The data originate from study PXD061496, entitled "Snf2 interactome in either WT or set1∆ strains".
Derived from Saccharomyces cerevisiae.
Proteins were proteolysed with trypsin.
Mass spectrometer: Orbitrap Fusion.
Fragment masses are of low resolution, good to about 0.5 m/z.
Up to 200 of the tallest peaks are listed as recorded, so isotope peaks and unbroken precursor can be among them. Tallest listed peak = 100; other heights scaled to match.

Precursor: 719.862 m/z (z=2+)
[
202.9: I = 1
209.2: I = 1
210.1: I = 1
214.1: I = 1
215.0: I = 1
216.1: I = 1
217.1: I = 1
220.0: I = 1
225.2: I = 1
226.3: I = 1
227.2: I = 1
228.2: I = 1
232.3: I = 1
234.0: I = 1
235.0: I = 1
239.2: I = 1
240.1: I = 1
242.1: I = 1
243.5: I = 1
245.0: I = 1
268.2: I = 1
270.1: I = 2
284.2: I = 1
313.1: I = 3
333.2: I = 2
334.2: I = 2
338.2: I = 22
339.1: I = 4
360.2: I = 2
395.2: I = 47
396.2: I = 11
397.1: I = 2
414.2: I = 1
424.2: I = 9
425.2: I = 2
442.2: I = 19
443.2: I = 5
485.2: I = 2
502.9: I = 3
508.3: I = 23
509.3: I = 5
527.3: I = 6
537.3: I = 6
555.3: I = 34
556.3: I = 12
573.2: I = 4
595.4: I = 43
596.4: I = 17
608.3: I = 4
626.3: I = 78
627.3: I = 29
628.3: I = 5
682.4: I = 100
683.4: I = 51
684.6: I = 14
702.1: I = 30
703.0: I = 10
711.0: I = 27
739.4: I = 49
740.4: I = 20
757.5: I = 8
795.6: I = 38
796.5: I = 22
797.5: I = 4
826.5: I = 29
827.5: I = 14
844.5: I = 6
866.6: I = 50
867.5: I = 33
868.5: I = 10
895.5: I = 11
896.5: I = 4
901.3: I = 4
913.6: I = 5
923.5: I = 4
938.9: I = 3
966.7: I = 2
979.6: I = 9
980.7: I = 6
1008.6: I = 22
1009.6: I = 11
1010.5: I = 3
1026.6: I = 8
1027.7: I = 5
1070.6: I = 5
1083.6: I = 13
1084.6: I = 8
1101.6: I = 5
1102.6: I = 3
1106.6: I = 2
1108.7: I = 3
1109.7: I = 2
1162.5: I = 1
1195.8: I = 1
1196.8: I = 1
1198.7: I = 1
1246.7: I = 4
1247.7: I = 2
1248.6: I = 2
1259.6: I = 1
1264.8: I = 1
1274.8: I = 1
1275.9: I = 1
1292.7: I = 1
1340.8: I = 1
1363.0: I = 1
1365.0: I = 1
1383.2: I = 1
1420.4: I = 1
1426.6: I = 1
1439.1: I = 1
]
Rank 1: EGSE(cam)IAISSLGYR
How sure: 0.35
Other contenders: E(cam)GSEIAISSLGYR (prob. 0.35); (cam)-EGSEIAISSLGYR (prob. 0.10)
Too few site-determining ions to place the modification firmly.
Annotated peaks for the leading candidate:
338.2,y2
395.2,y3
396.2,y3 iso1
442.2,b4-H2O
508.3,y4
509.3,y4 iso1
555.3,b5-H2O
556.3,b5-H2O iso1
573.2,b5
595.4,y5
596.4,y5 iso1
626.3,b6-H2O
627.3,b6-H2O iso1
682.4,y6
683.4,y6 iso1
711.0,p-H2O++
739.4,b7-H2O
740.4,b7-H2O iso1
757.5,b7
795.6,y7
796.5,y7 iso1
826.5,b8-H2O
827.5,b8-H2O iso1
844.5,b8
866.6,y8
867.5,y8 iso1
913.6,b9-H2O
979.6,y9
980.7,y9 iso1
1026.6,b10-H2O
1027.7,b10-H2O iso1
1083.6,b11-H2O
1101.6,b11
1102.6,b11 iso1
1246.7,b12-H2O
1247.7,b12-H2O iso1